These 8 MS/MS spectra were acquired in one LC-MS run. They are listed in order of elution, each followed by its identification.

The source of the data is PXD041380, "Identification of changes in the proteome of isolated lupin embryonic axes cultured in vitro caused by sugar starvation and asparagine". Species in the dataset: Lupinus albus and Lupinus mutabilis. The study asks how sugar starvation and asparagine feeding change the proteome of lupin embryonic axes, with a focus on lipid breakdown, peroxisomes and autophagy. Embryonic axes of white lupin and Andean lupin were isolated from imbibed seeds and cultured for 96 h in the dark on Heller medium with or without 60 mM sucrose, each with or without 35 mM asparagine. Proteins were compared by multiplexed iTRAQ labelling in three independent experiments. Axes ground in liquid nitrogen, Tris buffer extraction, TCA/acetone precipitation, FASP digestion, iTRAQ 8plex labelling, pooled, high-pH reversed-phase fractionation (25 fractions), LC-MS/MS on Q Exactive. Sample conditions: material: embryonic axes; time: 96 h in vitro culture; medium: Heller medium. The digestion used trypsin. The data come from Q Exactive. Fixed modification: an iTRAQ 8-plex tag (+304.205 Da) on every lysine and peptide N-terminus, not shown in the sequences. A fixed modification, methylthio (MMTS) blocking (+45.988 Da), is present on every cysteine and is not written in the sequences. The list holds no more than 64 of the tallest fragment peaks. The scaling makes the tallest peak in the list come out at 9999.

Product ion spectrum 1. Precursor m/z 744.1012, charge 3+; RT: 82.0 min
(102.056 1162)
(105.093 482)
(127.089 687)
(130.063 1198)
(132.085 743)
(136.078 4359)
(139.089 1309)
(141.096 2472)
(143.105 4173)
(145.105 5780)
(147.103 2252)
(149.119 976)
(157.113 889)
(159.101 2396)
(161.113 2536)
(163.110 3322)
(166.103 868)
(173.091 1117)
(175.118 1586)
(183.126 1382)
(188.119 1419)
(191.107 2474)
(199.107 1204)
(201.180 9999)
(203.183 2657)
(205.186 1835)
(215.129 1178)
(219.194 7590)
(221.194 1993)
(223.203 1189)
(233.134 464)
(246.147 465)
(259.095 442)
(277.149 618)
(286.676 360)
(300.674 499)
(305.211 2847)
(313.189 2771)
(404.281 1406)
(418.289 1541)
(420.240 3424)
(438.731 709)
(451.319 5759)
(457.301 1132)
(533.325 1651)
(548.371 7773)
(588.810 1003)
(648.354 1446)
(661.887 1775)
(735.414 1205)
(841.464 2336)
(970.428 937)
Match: DLDKIEFPDPK selected as M+1 (very strong)
Explained intensity: 25%
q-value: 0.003
Neutral mass: 2229.282 Da (M+1 peak)
Order not fixed by the main ion series: K4-E6, F7-D9
Fragment matches: Imm-E at 102.056 | tag ion at 305.211 | b1 at 420.240 | y1 at 451.319 | b2 at 533.325 | y2 at 548.371 | b3 at 648.354 | b6^2+ at 661.887 | b9^2+ at 841.464

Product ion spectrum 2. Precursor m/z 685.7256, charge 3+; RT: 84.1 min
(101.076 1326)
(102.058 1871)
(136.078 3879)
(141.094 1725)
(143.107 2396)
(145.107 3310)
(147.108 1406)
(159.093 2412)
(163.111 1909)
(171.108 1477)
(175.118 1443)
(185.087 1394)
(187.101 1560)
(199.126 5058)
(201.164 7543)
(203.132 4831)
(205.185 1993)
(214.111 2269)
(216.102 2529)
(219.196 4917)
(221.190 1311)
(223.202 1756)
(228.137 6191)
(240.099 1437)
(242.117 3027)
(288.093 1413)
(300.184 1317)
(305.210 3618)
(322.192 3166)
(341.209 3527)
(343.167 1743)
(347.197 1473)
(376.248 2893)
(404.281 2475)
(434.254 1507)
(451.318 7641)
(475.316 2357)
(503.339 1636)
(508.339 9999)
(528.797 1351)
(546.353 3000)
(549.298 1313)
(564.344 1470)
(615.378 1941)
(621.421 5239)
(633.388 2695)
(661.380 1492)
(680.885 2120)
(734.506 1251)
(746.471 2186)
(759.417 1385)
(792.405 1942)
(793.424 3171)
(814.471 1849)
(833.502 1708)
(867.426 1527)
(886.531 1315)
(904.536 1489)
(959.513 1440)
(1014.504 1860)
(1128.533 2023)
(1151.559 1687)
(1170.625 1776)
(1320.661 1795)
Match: AVASISAGN[Deamidated]DELIGK selected as M+1 (strong)
Explained intensity: 30%
Neutral mass: 2054.155 Da (M+1 peak)
Order not fixed by the main ion series: G8-E11
Fragment matches: tag ion at 305.210 | b1 at 376.248 | y1 at 451.318 | b2 at 475.316 | y2 at 508.339 | b3 at 546.353 | b4-H2O at 615.378 | y3 at 621.421 | b4 at 633.388 | y4 at 734.506 | b5 at 746.471 | b6 at 833.502 | b7-H2O at 886.531 | b7 at 904.536 | b11 at 1320.661

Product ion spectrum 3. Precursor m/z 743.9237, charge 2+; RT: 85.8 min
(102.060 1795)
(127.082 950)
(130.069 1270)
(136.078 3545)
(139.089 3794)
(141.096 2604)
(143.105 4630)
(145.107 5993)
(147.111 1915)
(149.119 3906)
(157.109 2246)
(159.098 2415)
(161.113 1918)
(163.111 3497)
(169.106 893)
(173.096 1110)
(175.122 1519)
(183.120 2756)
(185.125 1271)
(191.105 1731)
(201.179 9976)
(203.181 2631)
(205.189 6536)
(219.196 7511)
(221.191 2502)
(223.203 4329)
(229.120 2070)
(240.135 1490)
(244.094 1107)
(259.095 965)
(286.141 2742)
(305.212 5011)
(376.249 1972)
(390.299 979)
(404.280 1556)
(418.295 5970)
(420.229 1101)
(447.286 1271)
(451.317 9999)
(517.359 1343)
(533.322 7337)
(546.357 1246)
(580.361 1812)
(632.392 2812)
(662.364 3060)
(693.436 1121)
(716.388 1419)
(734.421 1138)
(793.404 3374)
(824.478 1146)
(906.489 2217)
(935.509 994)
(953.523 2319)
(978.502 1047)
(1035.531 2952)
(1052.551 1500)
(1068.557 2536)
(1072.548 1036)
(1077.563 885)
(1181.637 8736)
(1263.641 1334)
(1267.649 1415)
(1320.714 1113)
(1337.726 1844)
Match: LDEMLEK selected as M+1 (strong)
Explained intensity: 30%
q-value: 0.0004
Neutral mass: 1485.833 Da (M+1 peak)
Order not fixed by the main ion series: none
Fragment matches: tag ion at 305.212 | a1 at 390.299 | b1 at 418.295 | y1 at 451.317 | b2 at 533.322 | y2 at 580.361 | b3 at 662.364 | y3 at 693.436 | precursor-H2O^2+ at 734.421 | b4 at 793.404 | y4 at 824.478 | b5 at 906.489 | y5-H2O at 935.509 | y5 at 953.523 | b6 at 1035.531 | y6 at 1068.557

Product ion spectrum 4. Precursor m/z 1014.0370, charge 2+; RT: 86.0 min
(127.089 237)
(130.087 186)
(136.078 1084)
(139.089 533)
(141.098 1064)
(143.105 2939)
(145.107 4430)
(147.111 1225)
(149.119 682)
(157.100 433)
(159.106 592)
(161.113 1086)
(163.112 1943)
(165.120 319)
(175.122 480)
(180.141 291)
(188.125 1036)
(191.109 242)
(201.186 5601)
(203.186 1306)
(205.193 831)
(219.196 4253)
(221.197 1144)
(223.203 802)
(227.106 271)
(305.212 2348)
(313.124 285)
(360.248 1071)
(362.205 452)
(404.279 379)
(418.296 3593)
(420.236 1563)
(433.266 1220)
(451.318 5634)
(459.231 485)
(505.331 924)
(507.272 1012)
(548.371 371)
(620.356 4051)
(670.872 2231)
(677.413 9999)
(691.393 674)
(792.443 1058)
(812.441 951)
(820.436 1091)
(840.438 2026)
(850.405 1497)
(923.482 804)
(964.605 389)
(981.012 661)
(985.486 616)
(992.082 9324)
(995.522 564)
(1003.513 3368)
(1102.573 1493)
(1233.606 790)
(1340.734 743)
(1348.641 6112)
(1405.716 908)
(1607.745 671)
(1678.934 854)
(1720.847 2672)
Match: LSDGYYVMN[Deamidated]PEK selected as M+2 (strong)
Explained intensity: 44%
Neutral mass: 2026.059 Da (M+2 peak)
Order not fixed by the main ion series: G4-Y5, P10-E11
Fragment matches: Imm-Y at 136.078 | tag ion at 305.212 | b1 at 418.296 | y1 at 451.318 | b2 at 505.331 | b3 at 620.356 | y3 at 677.413 | y4 at 792.443 | a5 at 812.441 | b5 at 840.438 | y5 at 923.482 | b6-H2O at 985.486 | b6 at 1003.513 | b7 at 1102.573 | b8 at 1233.606 | b9 at 1348.641 | y9 at 1405.716 | y11 at 1607.745

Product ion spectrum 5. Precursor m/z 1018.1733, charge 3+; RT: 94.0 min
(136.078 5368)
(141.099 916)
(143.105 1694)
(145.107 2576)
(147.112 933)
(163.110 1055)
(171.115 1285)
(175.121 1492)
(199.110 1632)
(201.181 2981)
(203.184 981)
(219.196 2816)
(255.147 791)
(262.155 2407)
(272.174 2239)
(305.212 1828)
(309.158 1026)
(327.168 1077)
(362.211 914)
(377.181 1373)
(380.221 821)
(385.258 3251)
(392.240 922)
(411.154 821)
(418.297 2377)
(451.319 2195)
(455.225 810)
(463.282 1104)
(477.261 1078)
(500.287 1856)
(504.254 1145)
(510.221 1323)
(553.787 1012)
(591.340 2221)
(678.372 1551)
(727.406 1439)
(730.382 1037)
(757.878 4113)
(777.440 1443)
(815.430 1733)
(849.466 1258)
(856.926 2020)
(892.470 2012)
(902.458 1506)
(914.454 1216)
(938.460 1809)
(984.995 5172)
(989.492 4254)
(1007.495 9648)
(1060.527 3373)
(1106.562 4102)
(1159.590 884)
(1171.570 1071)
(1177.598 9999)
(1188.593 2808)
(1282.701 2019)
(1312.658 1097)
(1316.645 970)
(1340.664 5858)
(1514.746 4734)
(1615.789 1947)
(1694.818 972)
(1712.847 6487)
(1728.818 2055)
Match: SAQSVDDVTYVAPPQ[Deamidated]QASSSLDDLPR selected as M+1 (strong)
Explained intensity: 39%
Neutral mass: 3051.498 Da (M+1 peak)
Order not fixed by the main ion series: T9-Q15, S20-D22
Fragment matches: Imm-Y at 136.078 | y1 at 175.121 | y2-NH3 at 255.147 | y2 at 272.174 | tag ion at 305.212 | y3 at 385.258 | b1 at 392.240 | b2 at 463.282 | y4 at 500.287 | b3 at 591.340 | b4 at 678.372 | b5 at 777.440 | y7 at 815.430 | b6 at 892.470 | y8 at 902.458 | y17-NH3^2+ at 914.454 | y9 at 989.492 | b7 at 1007.495 | y10 at 1060.527 | b8 at 1106.562 | y11-NH3 at 1171.570 | y11 at 1188.593

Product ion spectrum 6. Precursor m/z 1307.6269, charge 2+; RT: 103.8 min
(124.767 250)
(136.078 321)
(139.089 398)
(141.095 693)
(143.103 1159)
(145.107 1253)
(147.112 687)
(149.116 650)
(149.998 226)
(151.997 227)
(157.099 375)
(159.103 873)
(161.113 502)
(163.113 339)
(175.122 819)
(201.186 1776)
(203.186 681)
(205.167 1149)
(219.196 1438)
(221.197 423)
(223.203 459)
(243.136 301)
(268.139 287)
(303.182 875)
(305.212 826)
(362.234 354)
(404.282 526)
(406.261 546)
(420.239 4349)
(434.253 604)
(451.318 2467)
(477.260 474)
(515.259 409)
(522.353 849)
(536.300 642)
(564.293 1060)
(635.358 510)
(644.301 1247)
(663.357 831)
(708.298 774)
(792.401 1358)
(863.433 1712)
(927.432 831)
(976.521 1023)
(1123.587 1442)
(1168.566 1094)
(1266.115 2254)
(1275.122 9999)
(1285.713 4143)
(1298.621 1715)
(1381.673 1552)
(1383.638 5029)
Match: DGSVEALFSGNPNVVDEM[Oxidation]EQR selected as M+1 (very strong)
Explained intensity: 48%
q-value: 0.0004
Neutral mass: 2613.239 Da (M+1 peak)
Order not fixed by the main ion series: S9-N11, P12-D16, E17-E19
Fragment matches: y1 at 175.122 | y2 at 303.182 | tag ion at 305.212 | b1 at 420.239 | b2 at 477.260 | y4-CH4SO at 515.259 | a3 at 536.300 | b3 at 564.293 | y5-CH4SO at 644.301 | b4 at 663.357 | y5 at 708.298 | b5 at 792.401 | b6 at 863.433 | b7 at 976.521 | b8 at 1123.587 | precursor-CH4SO^2+ at 1275.122 | precursor-NH3^2+ at 1298.621 | b11 at 1381.673

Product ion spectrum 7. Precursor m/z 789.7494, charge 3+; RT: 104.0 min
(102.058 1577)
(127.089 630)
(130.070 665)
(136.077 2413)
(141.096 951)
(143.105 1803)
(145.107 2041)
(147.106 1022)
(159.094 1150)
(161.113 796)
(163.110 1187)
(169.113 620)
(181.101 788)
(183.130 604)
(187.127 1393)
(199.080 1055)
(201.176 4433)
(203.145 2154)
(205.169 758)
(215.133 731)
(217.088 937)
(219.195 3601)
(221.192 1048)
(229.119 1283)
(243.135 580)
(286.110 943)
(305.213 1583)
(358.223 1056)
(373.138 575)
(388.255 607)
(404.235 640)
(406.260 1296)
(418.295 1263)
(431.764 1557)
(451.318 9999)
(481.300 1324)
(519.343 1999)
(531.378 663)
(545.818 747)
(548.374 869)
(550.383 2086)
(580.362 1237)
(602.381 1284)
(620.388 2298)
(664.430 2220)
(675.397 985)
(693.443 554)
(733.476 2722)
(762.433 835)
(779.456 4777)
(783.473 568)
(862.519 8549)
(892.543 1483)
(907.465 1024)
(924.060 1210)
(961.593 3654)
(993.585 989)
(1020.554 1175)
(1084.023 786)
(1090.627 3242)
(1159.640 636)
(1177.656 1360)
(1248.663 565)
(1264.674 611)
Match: LDESTGLIDYDM[Oxidation]LEK selected as M+1 (very strong)
Explained intensity: 19%
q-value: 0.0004
Neutral mass: 2366.226 Da (M+1 peak)
Order not fixed by the main ion series: D2-G6, I8-D9, Y10-M12
Fragment matches: Imm-Y at 136.077 | tag ion at 305.213 | b1 at 418.295 | y1 at 451.318 | y2 at 580.362 | y3 at 693.443 | b6 at 907.465 | b7 at 1020.554 | b9 at 1248.663

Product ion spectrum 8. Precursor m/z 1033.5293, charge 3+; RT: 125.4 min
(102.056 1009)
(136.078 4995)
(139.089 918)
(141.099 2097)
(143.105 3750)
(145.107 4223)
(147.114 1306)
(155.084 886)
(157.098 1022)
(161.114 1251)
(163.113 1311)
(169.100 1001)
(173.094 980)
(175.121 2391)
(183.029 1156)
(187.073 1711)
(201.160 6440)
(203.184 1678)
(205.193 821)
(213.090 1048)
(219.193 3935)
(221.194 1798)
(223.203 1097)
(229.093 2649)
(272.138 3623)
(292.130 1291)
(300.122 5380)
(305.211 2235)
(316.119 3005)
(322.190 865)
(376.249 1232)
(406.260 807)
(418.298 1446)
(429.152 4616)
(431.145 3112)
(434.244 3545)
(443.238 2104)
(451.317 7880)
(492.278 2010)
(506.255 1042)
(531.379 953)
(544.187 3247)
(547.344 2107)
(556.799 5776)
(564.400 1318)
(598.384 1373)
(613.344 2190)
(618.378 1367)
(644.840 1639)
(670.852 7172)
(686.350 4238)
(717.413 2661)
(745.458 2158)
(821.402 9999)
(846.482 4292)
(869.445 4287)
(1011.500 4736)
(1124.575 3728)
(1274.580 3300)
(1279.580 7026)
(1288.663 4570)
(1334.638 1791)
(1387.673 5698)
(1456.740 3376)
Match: EIAVEHELDWDPAPSETEFFK selected as M+1 (very strong)
Explained intensity: 33%
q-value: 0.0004
Neutral mass: 3097.566 Da (M+1 peak)
Order not fixed by the main ion series: E1-I2, V4-E5, W10-D11, P12-A13, P14-E18
Fragment matches: Imm-E at 102.056 | tag ion at 305.211 | a1 at 406.260 | y1 at 451.317 | b6^2+ at 492.278 | b2 at 547.344 | b7^2+ at 556.799 | y2 at 598.384 | b8^2+ at 613.344 | b3 at 618.378 | y8^2+ at 644.840 | b9^2+ at 670.852 | y3 at 745.458 | b11^2+ at 821.402 | b5 at 846.482 | y8 at 1288.663 | y10 at 1456.740